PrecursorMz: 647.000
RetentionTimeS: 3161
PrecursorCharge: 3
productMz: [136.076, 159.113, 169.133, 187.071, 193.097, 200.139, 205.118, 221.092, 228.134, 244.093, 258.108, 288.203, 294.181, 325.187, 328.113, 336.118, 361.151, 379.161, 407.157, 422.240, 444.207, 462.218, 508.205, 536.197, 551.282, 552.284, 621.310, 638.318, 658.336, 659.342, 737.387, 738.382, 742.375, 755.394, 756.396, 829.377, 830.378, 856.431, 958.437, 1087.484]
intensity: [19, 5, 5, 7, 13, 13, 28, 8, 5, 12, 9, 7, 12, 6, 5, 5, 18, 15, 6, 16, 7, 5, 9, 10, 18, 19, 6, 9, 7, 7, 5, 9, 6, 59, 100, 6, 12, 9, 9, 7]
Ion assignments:
200.139 a2
228.134 b2
288.203 y2
742.375 y12^2
856.431 y14^2
Best candidate: NILDFPQHVSPC(cam)KDIR - 60%
Precursor neutral mass: 1937.978 Da
Looks chimeric with: ADGYEPPVQESV/2 at m/z 645.80, with b2 187.071, y2 205.118, b3 244.093, b4 407.157, y4 462.218, b5 536.197, y6 658.336, y7 755.394, b8 829.377

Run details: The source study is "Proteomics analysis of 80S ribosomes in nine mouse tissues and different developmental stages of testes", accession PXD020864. The sample material stems from Mus musculus. Experimental condition: material: testis; time: adult; extract: 80S ribosome (monosome) proteins. Proteins were cut into peptides with trypsin. Spectra were recorded on Orbitrap Fusion Lumos using HCD fragmentation.